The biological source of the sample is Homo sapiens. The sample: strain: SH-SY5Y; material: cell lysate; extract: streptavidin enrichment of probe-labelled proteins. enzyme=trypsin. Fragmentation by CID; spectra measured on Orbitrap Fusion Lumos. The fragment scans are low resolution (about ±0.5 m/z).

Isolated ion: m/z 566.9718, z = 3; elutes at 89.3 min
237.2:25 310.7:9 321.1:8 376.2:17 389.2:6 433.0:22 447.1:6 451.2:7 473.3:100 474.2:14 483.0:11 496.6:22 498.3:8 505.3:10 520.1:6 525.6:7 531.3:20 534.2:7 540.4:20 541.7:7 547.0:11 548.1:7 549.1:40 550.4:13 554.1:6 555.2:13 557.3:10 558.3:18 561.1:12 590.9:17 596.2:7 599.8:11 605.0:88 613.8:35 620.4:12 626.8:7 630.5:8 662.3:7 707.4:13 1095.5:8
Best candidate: NGIHDLDNISFPK(tmt) [more likely than not, 80%]
Fragment assignments: y1 376.2, y2 473.3, y2^2 237.2, y3 620.4, y3^2 310.7, y4 707.4, y7^2 525.6, b9^2 496.6, b10^2 540.4, b11^2 613.8, b12^2 662.3, y9-H2O^2 630.5, b5-NH3 520.1, b10-H2O^2 531.3, b11-H2O^2 605.0, precursor-H2O^3 561.1, y2 M+1 474.2